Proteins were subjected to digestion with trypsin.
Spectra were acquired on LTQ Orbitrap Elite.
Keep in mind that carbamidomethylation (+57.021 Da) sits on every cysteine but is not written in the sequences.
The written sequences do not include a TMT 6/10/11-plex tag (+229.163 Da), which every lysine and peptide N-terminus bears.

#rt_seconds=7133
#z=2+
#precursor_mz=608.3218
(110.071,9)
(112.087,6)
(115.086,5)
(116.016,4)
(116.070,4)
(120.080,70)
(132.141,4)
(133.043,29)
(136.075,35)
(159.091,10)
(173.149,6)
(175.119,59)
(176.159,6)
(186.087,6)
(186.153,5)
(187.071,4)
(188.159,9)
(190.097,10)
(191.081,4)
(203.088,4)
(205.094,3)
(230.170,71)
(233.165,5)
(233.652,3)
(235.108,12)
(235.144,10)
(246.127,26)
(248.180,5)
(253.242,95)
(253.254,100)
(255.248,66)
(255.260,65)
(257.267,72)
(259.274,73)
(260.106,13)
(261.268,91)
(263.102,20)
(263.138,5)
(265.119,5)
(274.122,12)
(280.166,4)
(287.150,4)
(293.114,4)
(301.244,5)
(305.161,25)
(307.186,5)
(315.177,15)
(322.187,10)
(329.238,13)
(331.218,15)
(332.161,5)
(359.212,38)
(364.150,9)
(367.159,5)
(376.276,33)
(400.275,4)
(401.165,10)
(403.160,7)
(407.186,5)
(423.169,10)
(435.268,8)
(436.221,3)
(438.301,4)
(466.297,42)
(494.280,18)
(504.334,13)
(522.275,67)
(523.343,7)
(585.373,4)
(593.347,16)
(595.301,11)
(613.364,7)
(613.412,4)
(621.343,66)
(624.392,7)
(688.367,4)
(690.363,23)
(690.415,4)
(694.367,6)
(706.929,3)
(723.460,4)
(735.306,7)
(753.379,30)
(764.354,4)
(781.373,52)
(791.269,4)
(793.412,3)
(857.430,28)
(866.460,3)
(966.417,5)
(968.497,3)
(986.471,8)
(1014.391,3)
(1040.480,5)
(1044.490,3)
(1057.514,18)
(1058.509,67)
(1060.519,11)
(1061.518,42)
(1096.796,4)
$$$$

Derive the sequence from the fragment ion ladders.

Since the precursor at m/z 608.3218 has charge 2+, its neutral mass is 1214.629 Da.

Take water plus a proton (19.018) as the start and read the y series from the C-terminus:
y1 175.119: +156.101 = R
y2 322.187: +147.068 = F
y3 435.268: +113.081 = L/I
y4 595.301: +160.033 = C(+57.02)
y5 694.367: +99.066 = V
y6 857.430: +163.063 = Y
Going from the last y ion to the whole peptide (MH+): 358.21 = E with the terminal +229.16

b ladder from the N-terminus, baseline proton = 1.007:
b1 359.212: +358.205 = E with the terminal +229.16
b2 522.275: +163.063 = Y
b3 621.343: +99.068 = V
b4 781.373: +160.030 = C(+57.02)
Remainder from the last b ion to MH+ minus water: 416.25 = an unassigned stretch

Match = EYVCIFR, mass (calc.) = 1214.632 Da. The masses do not tell L from I, so that choice is not read from the ladders.

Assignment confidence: 99%
Ions assigned:
- y1 +R, 175.119
- y2 +F, 322.187
- y3 +I, 435.268
- y4 +C, 595.301
- y5 +V, 694.367
- y6 +Y, 857.430
- b1 +E, 359.212
- b2 +Y, 522.275
- b3 +V, 621.343
- b4 +C, 781.373
- y2-NH3, 305.161
- a1, 331.218
- a2, 494.280
- a3, 593.347
- a4, 753.379
- internal YVC, 423.169
- imm(R-NH3), 112.087
- imm(F), 120.080
- imm(C(cam)), 133.043
- imm(Y), 136.075
- whole tag, 230.170